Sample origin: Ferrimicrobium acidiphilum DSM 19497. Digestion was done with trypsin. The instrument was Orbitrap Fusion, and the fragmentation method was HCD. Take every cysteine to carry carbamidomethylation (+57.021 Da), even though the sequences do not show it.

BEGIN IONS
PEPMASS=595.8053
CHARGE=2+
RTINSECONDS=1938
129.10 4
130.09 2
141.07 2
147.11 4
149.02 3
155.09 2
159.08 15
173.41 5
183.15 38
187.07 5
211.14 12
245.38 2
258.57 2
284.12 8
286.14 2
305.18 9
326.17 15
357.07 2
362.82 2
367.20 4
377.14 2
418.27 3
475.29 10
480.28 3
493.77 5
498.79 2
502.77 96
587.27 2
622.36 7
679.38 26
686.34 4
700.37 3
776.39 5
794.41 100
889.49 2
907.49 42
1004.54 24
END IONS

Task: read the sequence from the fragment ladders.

The 2+ precursor at m/z 595.8053 corresponds to a neutral mass of 1189.596 Da.

y series from the C-terminal end, starting value H2O + H+ (19.018):
y1 147.11: +128.09 = K
y3 305.18: +158.07 = maybe A + S, or G + T; order not shown
y4 418.27: +113.09 = L/I
y5 475.29: +57.02 = G
y6 622.36: +147.07 = F
y7 679.38: +57.02 = G
y8 794.41: +115.03 = D
y9 907.49: +113.08 = L/I
y10 1004.54: +97.05 = P
How far from the last y ion to MH+? 186.06 = maybe W, or A + D, or E + G; order not shown

b ladder (N-terminus first), start = proton (1.007):
b 187.07: +186.06 = maybe W, or A + D, or E + G; order not shown
b 284.12: +97.05 = P

Together the steps give <gap 186.06>PLDGFGL<gap 158.07>K, with each open stretch written as its mass. Each L may be isoleucine.

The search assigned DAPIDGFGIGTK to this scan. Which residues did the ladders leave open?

186.06 Da is DA, whose residues add up to 186.064.
158.07 Da is GT, whose residues add up to 158.069.
The whole peptide comes to 1189.598 Da, against 1189.596 measured.

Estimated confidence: 99%
Labelled peaks: 129.10 -> y1-18 | 130.09 -> y1-17 | 147.11 -> y1 | 159.08 -> a2 | 183.15 -> internal-PI-28 | 187.07 -> b2 | 211.14 -> internal-PI | 284.12 -> b3 | 286.14 -> internal-IDG | 305.18 -> y3 | 326.17 -> internal-PID | 377.14 -> internal-DGFG | 418.27 -> y4 | 475.29 -> y5 | 493.77 -> y10-18^2 | 502.77 -> y10^2 | 622.36 -> y6 | 679.38 -> y7 | 776.39 -> y8-18 | 794.41 -> y8 | 889.49 -> y9-18 | 907.49 -> y9 | 1004.54 -> y10